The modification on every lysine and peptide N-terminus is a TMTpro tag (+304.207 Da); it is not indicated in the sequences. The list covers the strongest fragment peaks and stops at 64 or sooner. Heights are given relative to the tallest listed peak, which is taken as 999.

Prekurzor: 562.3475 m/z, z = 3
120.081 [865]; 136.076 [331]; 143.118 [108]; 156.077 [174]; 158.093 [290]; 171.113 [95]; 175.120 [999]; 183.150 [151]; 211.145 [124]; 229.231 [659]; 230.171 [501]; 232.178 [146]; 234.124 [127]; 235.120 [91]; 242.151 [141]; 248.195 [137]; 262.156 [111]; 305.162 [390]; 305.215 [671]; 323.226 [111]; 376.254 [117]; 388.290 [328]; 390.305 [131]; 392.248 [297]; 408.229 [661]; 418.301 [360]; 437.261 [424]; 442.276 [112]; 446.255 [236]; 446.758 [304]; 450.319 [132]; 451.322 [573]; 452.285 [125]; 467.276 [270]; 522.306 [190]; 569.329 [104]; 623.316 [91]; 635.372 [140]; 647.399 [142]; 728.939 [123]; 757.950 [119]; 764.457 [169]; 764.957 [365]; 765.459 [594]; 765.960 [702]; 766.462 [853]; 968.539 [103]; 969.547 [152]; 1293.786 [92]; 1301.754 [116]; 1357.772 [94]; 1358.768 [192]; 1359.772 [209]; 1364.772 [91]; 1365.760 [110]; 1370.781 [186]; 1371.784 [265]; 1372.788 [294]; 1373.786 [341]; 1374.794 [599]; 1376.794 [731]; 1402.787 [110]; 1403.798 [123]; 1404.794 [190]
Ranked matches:
#1 SPIKESLFR	0.85
#2 anything else	0.15
Modifications: only the fixed ones | Elemental formula: C65[13C]14H131N15[15N]4O20 | Calculated monoisotopic mass: 1684.0169 Da | Intensity explained: 22% | Bonds covered: 3 of 8 | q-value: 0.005
Explained peaks: {"immonium F": 120.081, "y1-NH3+": 158.093, "y1+": 175.120, "y2-NH3+": 305.162, "whole tag": 305.215, "b1+": 392.248, "y4+": 522.306, "y8++": 647.399, "y8+": 1293.786}

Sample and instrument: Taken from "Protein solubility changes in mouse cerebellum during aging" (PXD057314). The sample derives from Mus musculus. Sample details: run type: fraction series; material: cerebellum; fraction: 30. The proteins were cleaved with trypsin. Instrument: Orbitrap Exploris 480; fragmentation: HCD.